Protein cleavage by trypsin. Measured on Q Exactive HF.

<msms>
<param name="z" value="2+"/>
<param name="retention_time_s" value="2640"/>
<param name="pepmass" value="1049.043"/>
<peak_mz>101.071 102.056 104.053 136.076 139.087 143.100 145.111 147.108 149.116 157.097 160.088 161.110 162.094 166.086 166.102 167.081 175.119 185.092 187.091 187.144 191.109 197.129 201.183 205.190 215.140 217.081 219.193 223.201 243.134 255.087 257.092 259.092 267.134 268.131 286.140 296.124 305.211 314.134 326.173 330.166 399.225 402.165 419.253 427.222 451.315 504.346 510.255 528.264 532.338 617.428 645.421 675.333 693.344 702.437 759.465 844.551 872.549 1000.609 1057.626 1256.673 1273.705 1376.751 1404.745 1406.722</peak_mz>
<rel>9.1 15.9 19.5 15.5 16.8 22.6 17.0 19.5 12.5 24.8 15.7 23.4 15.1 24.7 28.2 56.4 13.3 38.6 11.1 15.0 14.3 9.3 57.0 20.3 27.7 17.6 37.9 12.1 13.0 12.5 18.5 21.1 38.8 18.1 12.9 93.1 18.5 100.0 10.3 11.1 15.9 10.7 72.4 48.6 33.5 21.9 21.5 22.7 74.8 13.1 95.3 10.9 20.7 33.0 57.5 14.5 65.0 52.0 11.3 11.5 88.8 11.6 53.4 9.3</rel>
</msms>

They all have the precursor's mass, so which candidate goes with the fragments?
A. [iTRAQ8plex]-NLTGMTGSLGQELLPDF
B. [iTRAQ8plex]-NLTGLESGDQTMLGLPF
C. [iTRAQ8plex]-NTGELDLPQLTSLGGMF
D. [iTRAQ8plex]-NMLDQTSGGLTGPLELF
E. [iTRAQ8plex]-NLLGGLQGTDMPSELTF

Candidate E, [iTRAQ8plex]-NLLGGLQGTDMPSELTF.

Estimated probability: 99%
Peak annotations: 166.086 [y1]; 267.134 [y2]; 693.344 [y6]; 419.253 [b1]; 532.338 [b2]; 645.421 [b3]; 702.437 [b4]; 759.465 [b5]; 872.549 [b6]; 1000.609 [b7]; 1057.626 [b8]; 1273.705 [b10]; 1404.745 [b11]; 675.333 [y6-H2O]; 1256.673 [b10-NH3]; 504.346 [a2]; 617.428 [a3]; 844.551 [a6]; 1376.751 [a11]; 157.097 [PS-CO internal]; 167.081 [PS-H2O internal]; 185.092 [PS internal]; 187.144 [LT-CO internal]; 197.129 [LT-H2O internal]; 215.140 [LT internal]; 217.081 [TD internal]; 243.134 [EL internal]; 296.124 [PSE-H2O internal]; 314.134 [PSE internal]; 330.166 [SEL internal]; 528.264 [PSELT internal]; 101.071 [imm Q]; 102.056 [imm E]; 104.053 [imm M]; 305.211 [intact tag]